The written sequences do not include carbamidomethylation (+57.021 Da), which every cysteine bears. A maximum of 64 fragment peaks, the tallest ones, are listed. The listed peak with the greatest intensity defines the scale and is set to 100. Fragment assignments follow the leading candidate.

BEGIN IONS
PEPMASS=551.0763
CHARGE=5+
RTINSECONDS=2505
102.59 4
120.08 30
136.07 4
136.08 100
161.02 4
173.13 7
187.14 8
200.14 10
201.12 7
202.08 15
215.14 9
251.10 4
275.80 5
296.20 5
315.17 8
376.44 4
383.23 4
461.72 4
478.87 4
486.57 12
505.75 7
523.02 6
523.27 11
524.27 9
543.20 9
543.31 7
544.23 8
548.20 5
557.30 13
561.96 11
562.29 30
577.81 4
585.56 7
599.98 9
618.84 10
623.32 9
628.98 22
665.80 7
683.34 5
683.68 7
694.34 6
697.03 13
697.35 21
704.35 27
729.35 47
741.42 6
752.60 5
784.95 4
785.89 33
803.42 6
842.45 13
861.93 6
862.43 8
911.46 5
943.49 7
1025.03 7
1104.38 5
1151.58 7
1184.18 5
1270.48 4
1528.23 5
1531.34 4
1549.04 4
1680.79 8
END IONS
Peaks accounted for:
  120.08 immonium F
  136.08 immonium Y
  173.13 a2+
  187.14 internal TL-CO
  201.12 b2+
  202.08 internal SN
  215.14 internal TL
  296.20 b3-H2O+
  315.17 internal SNL
  486.57 y11+++
  524.27 y12+++
  557.30 b5+
  561.96 y13+++
  599.98 y14+++
  628.98 y15+++
  683.34 y16+++
  683.68 y16+++ isotope
  697.35 y11-CH4SO++
  704.35 b6+
  729.35 y11++
  785.89 y12++
Interpretation: VTLENFYSNLIAQHEEREM[+15.9949]RQK 0.90
Molecular formula: C118H187N35O39S; Calculated mass: 2750.3446 Da; Observed mass: 2750.345 Da

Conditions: organism=Homo sapiens. The protease used was trypsin. For these spectra the fragmentation method was HCD.